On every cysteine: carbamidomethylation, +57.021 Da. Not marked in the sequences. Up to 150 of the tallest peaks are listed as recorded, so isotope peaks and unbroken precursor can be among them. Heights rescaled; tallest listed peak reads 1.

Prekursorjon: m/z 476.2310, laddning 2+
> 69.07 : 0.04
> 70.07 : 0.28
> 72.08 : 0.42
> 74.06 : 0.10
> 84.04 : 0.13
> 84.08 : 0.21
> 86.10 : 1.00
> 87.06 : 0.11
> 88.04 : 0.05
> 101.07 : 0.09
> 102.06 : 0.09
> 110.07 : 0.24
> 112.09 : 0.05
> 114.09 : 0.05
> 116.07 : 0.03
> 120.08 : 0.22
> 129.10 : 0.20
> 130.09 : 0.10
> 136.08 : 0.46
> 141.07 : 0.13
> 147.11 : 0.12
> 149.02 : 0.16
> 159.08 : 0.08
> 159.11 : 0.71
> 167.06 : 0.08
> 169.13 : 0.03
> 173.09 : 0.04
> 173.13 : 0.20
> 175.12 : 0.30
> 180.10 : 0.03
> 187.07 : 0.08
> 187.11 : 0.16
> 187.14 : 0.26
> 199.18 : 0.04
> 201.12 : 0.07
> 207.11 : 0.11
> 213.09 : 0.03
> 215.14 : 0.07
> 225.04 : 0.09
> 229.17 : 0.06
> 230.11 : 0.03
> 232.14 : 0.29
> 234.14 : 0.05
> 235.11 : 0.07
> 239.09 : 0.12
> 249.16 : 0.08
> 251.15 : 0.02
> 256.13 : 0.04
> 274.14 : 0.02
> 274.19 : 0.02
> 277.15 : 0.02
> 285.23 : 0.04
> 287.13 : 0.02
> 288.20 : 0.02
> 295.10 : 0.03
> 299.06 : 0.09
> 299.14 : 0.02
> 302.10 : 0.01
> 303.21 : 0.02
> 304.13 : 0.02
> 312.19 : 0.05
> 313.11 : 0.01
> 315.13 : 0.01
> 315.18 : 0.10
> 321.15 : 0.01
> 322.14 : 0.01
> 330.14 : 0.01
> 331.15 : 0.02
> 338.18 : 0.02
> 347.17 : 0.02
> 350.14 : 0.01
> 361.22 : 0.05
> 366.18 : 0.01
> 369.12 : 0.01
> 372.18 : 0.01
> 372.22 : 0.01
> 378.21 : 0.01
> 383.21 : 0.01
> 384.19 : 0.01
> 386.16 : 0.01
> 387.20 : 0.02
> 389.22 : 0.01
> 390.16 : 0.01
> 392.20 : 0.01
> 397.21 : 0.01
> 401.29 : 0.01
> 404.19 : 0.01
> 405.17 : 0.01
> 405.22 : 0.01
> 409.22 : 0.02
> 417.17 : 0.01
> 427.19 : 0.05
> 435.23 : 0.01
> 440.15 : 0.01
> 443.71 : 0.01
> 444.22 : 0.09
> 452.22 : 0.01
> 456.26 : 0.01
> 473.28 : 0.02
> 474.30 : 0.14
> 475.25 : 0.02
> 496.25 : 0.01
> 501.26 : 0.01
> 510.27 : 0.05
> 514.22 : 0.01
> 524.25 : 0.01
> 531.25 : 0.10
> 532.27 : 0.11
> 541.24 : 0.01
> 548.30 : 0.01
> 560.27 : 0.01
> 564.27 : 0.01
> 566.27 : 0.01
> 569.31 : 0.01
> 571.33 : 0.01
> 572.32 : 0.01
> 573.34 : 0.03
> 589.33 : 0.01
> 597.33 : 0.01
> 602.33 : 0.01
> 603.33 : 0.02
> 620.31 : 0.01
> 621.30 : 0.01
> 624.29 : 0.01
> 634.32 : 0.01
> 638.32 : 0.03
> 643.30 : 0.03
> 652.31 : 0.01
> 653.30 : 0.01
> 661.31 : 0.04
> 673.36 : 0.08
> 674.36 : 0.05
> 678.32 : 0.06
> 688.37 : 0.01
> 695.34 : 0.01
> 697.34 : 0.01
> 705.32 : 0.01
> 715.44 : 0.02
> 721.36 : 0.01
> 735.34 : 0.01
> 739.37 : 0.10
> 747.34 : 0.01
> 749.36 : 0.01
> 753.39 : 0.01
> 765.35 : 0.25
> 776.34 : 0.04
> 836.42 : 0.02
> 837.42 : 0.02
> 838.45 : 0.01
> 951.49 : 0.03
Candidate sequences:
1. SVSFSPDGR (prob. 99%)
PTMs: none; Mass error: +1.8 ppm; Matched intensity: 32%; Stretches of unproven order: S1-V2
Ions assigned: 70.07 (Imm-P), 72.08 (Imm-V), 88.04 (Imm-D), 112.09 (Imm-R-NH3), 120.08 (Imm-F), 159.11 (a2), 175.12 (y1), 187.11 (b2), 232.14 (y2), 256.13 (b3-H2O), 274.14 (b3), 330.14 (y3-NH3), 331.15 (y6-NH3(2+)), 347.17 (y3), 427.19 (y4-NH3), 444.22 (y4), 514.22 (y5-NH3), 531.25 (y5), 678.32 (y6), 747.34 (y7-H2O), 765.35 (y7)

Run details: This sample is of Schistosoma mansoni origin. Conditions of this sample: material: male head; time: adult, 45 days after mouse infection; sex: male. Proteins were proteolysed with trypsin.